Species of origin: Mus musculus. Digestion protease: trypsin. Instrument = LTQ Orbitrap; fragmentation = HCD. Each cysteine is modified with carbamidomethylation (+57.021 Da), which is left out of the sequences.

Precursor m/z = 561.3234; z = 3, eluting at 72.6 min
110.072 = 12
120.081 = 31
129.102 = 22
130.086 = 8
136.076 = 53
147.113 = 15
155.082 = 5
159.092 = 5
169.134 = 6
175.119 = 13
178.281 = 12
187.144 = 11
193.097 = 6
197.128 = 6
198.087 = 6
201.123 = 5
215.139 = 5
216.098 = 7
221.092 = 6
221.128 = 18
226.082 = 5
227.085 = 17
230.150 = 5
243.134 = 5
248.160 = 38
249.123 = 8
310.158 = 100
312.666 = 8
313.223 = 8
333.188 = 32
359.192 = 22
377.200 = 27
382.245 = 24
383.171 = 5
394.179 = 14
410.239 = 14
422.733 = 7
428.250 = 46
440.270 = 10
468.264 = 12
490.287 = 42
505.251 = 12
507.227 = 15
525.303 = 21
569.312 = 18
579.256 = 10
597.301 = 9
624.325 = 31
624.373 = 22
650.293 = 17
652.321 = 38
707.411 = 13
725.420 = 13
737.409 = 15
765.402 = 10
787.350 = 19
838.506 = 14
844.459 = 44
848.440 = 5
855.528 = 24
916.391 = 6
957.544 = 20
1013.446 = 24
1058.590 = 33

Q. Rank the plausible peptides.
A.
  KLADPVTLK(bio)IETK	good, 90%

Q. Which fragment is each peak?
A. 129.102 = y1-H2O; 130.086 = y1-NH3; 147.113 = y1; 230.150 = y2-H2O; 248.160 = y2; 313.223 = b3; 359.192 = y3-H2O; 377.200 = y3; 410.239 = b4-H2O; 422.733 = y5++; 428.250 = b4; 490.287 = y4; 525.303 = b5; 569.312 = internal-TLK(bio); 624.373 = b6; 707.411 = b7-H2O; 725.420 = b7; 838.506 = b8; 844.459 = y5; 957.544 = y6; 1058.590 = y7

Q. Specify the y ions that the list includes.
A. y1, y2, y3, y4, y5, y6 and y7.

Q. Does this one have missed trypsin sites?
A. The count is 1, after K1.

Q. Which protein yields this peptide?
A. Msx2-interacting protein (Spen, Q62504), residues 2934 to 2946.